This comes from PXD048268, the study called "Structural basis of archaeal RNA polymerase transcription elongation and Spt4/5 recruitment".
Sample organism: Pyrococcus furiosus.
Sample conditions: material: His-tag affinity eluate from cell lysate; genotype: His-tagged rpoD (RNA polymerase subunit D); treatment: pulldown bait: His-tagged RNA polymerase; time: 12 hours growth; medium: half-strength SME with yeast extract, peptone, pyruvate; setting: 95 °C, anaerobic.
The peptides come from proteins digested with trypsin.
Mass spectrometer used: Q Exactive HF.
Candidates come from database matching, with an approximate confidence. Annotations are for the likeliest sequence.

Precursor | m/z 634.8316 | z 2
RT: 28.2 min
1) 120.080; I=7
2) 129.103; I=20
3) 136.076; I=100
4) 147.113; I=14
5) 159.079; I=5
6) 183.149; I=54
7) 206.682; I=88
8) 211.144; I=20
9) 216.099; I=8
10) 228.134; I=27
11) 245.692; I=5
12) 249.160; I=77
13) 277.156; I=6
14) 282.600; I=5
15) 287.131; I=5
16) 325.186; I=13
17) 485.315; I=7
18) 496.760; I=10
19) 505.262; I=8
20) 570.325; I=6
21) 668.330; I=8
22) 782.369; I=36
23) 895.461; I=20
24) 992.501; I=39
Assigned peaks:
ion	m/z
y1-H2O	129.103
imm. Y	136.076
y1	147.113
internal IP-CO	183.149
internal IP	211.144
internal LN	228.134
a2	249.160
b2	277.156
internal PLN	325.186
y8(2+)	496.760
y4	505.262
y5	668.330
y6	782.369
y7	895.461
y8	992.501
Candidate: YIPLNYTQEK 99%
Mods: none; Chemical formula: C59H89N13O18; Precursor error: +3.0 ppm; Cleavages seen: 6 of 9; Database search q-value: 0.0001; Protein match: Large ribosomal subunit protein uL2 (rpl2, Q8U001); Protein positions: 30-39; Measured neutral mass: 1267.649 Da; Residues whose order the peaks leave open: Y1-I2, T7-E9